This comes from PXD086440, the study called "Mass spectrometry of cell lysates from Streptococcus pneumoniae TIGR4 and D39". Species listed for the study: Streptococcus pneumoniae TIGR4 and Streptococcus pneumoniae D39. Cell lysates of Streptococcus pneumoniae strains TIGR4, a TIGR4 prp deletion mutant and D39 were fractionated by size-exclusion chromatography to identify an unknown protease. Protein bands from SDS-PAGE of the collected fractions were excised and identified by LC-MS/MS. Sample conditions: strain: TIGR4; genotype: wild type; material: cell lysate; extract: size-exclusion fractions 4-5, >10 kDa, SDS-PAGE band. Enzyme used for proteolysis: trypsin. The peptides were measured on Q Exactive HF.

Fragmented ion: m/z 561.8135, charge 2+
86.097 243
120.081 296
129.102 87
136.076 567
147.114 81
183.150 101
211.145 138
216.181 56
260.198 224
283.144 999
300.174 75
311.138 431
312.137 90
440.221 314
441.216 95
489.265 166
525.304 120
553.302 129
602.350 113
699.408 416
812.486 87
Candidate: YFLPLGGDIK
Confidence: 0.99
Next best: none found
Elemental formula: C55H83N11O14; Monoisotopic mass: 1121.6121 Da; Error: +0.3 ppm; Share of listed intensity explained: 84%; Source protein: DNA-directed RNA polymerase subunit beta' (rpoC, Q97NQ8); Residues: 594-603
Explained peaks:
| m/z | ion |
|---|---|
| 86.10 | immonium L/I |
| 120.08 | immonium F |
| 129.10 | y1-H2O |
| 136.08 | immonium Y |
| 147.11 | y1 |
| 183.15 | internal LP-CO |
| 211.15 | internal LP |
| 260.20 | y2 |
| 283.14 | a2 |
| 311.14 | b2 |
| 489.27 | y5 |
| 553.30 | prec-NH3 2+ |
| 602.35 | y6 |
| 699.41 | y7 |
| 812.49 | y8 |